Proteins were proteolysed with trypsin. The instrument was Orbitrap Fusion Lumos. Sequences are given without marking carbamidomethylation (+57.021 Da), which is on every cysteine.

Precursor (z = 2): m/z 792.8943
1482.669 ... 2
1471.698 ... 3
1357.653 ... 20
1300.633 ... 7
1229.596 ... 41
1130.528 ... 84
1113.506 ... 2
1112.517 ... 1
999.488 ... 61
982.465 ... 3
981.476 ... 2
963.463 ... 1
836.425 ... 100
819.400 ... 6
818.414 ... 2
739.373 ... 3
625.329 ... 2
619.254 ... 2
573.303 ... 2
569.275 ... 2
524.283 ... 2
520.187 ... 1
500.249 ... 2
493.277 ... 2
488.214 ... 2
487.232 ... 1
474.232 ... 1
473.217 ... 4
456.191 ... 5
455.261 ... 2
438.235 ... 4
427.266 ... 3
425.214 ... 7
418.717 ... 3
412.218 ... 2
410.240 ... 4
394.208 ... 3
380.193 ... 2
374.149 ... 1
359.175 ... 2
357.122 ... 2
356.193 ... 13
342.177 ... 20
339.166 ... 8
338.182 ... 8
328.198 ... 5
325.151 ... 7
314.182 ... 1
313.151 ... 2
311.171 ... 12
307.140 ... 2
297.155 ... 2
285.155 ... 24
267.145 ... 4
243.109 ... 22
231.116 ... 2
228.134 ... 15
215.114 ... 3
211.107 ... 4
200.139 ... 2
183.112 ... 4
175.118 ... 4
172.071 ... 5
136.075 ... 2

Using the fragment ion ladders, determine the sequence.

The precursor sits at m/z 792.8943 with charge 2+, so the neutral mass is 1583.774 Da.

y series, read from the C-terminus, beginning at water plus a proton (19.018):
y1 175.118: +156.100 = R
y2 338.182: +163.064 = Y
y3 425.214: +87.032 = S
y4 524.283: +99.069 = V
y5 625.329: +101.046 = T
y6 739.373: +114.044 = N
y7 836.425: +97.052 = P
y8 999.488: +163.063 = Y
y9 1130.528: +131.040 = M
y10 1229.596: +99.068 = V
y11 1300.633: +71.037 = A
y12 1357.653: +57.020 = G
y13 1471.698: +114.045 = N
From the final y ion to the whole peptide (MH+): 113.08 = L/I

b ladder, starting at 1.007 for a proton, read from the N-terminus:
b2 228.134: +227.127 = a gap, perhaps A + R, or L/I + N, or Q + V
b3 285.155: +57.021 = G
b4 356.193: +71.038 = A
b5 455.261: +99.068 = V

The matched peptide reads INGAVMYPNTVSYR and has a calculated mass of 1583.777 Da. Telling L from I takes more than these masses.

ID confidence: secure, 99%
Fragment ions: y1+ +R (175.118), y2+ +Y (338.182), y3+ +S (425.214), y4+ +V (524.283), y5+ +T (625.329), y6+ +N (739.373), y7+ +P (836.425), y7++ (418.717), y8+ +Y (999.488), y8++ (500.249), y9+ +M (1130.528), y10+ +V (1229.596), y11+ +A (1300.633), y12+ +G (1357.653), y13+ +N (1471.698), b2+ +IN (228.134), b3+ +G (285.155), b4+ +A (356.193), b5+ +V (455.261), y7-H2O+ (818.414), y7-NH3+ (819.400), y8-H2O+ (981.476), y8-NH3+ (982.465), y9-H2O+ (1112.517), y9-NH3+ (1113.506), b2-NH3+ (211.107), b3-H2O+ (267.145), b4-NH3+ (339.166), b5-NH3+ (438.235), b6-NH3+ (569.275), a2+ (200.139), a4+ (328.198), a5+ (427.266), internal NG (172.071), internal VM (231.116), internal NGA (243.109), internal PNT (313.151), internal NGAV (342.177), internal GAVM (359.175), internal PNTV (412.218), Imm-Y (136.075)